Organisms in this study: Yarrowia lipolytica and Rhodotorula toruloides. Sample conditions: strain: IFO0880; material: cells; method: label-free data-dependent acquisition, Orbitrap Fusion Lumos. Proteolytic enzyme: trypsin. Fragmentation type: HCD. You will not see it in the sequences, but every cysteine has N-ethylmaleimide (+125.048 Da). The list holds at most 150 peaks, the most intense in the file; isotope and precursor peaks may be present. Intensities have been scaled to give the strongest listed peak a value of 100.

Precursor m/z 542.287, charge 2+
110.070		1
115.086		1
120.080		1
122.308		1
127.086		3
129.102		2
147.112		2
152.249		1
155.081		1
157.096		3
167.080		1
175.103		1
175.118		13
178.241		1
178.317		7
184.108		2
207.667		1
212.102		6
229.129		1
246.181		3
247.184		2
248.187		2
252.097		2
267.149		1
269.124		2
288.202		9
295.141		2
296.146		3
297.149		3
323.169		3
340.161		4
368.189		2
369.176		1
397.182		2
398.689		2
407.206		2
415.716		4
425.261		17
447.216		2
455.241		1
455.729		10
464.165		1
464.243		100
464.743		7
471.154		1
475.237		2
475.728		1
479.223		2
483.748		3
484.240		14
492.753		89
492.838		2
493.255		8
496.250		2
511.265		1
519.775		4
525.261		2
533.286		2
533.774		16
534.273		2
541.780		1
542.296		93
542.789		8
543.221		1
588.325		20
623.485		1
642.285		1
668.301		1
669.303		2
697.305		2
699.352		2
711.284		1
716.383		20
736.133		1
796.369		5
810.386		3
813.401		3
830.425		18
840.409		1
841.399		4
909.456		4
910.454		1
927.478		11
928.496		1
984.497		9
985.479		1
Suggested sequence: VGPNQYHIR
Probability: 99%
Formula: C48H74N16O13
Calculated mass: 1082.5621 Da
Explained intensity: 70%
Order taken from the database: none
Fragment assignments: y1+ = 175.118; y2+ = 288.202; y3+ = 425.261; y4+ = 588.325; y5+ = 716.383; y6+ = 830.425; y6++ = 415.716; y7+ = 927.478; y7++ = 464.243; y8+ = 984.497; y8++ = 492.753; b2+ = 157.096; b4+ = 368.189; b5+ = 496.250; b7+ = 796.369; b7++ = 398.689; b8+ = 909.456; y5-NH3+ = 699.352; y6-NH3+ = 813.401; y6-NH3++ = 407.206; y7-NH3++ = 455.729; y8-NH3++ = 484.240; b5-NH3+ = 479.223; b6-NH3+ = 642.285; a2+ = 129.102; prec-H2O++ = 533.286; prec-NH3++ = 533.774; internal-GP-CO = 127.086; internal-GP = 155.081; internal-PN-CO = 184.108; internal-PN = 212.102; internal-GPN = 269.124; internal-PNQ = 340.161; internal-GPNQ = 397.182; Imm-H = 110.070; y7++ M+1 = 464.743; y8++ M+1 = 493.255; prec-NH3++ M+1 = 534.273; b8+ M+1 = 910.454